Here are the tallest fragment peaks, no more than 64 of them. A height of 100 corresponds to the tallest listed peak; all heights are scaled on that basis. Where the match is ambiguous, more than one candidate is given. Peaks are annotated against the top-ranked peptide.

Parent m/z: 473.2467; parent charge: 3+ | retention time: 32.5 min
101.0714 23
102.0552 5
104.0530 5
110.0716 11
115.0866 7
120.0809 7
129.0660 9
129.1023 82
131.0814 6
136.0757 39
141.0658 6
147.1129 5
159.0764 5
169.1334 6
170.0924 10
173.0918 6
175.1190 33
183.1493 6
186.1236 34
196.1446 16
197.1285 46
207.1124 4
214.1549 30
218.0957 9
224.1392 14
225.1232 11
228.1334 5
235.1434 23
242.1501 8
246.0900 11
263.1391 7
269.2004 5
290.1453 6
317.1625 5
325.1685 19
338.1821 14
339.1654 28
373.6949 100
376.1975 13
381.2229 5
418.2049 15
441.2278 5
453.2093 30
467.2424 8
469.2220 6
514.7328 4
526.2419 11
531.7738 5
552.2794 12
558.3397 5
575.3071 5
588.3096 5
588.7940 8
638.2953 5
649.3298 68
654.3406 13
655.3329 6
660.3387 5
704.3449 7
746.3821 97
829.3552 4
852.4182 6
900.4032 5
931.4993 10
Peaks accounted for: 175.1190 y1, 290.1453 y2, 453.2093 y3, 552.2794 y4, 649.3298 y5, 325.1685 y5 2+, 746.3821 y6, 373.6949 y6 2+, 931.4993 y8, 531.7738 y9 2+, 588.7940 y10 2+, 242.1501 b2, 224.1392 b2-H2O, 225.1232 b2-NH3, 338.1821 b3-H2O, 339.1654 b3-NH3, 469.2220 b4-H2O, 526.2419 b5-H2O, 654.3406 b6-H2O, 376.1975 b7-H2O 2+, 101.0714 a1, 214.1549 a2, 467.2424 precursor-H2O 3+, 169.1334 PV-CO internal, 186.1236 GK internal, 197.1285 PV internal, 218.0957 NM-CO internal, 228.1334 LN internal, 235.1434 VY-CO internal, 246.0900 NM internal, 263.1391 VY internal, 317.1625 MGK internal, 104.0530 immonium M, 136.0757 immonium Y
Top hit: QLNMGKPPVYDR
Posterior probability: 99%
Elemental formula: C62H100N18O18S; Theoretical neutral mass: 1416.7184 Da; Precursor error: -0.1 ppm; Species: Paracoccus denitrificans

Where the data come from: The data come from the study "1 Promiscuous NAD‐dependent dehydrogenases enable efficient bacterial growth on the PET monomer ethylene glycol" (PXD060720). The sample comes from Paracoccus denitrificans SD1. Experimental condition: material: cells. Protein cleavage by trypsin. Spectra from Orbitrap Exploris 480, fragmentation method HCD.